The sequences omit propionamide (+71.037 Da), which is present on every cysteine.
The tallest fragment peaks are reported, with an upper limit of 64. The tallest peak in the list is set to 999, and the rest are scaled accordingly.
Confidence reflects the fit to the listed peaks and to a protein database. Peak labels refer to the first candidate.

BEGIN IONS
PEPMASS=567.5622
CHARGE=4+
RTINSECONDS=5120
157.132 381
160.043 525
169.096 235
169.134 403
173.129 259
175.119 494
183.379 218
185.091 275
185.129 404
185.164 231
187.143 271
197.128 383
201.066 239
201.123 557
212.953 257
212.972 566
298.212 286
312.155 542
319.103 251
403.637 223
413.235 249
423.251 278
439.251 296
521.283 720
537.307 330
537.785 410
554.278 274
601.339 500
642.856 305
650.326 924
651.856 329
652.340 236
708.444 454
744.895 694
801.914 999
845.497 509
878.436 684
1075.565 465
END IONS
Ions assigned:
175.12,y(1)
521.28,y(4)
650.33,y(5)
878.44,y(7)
537.79,y(9) 2+
185.13,b(2)
298.21,b(3)
157.13,a(2)
312.16,int PVD
554.28,int PVDLE
ID: LALAIDPLLDSAPVDLEAFQR, probability 90%
Theoretical neutral mass: 2266.2209 Da | Share of listed intensity explained: 33% | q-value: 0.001 | From protein: Pyridine nucleotide-disulfide oxidoreductase domain-containing protein 2 (PYROXD2, Q3MHH6) | Taxon: Bos taurus | Order taken from the database: L1-A2, A4-A12, P13-V14, D15-L16, A18-Q20

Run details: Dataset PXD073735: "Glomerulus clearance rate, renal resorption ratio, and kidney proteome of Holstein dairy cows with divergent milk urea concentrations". The biological material was derived from Bos taurus. Recorded for this sample: strain: German Holstein; material: kidney cortex and medulla; medium: total mixed ration, 15% crude protein. Digestion: trypsin. Note that the instrument was Q Exactive HF.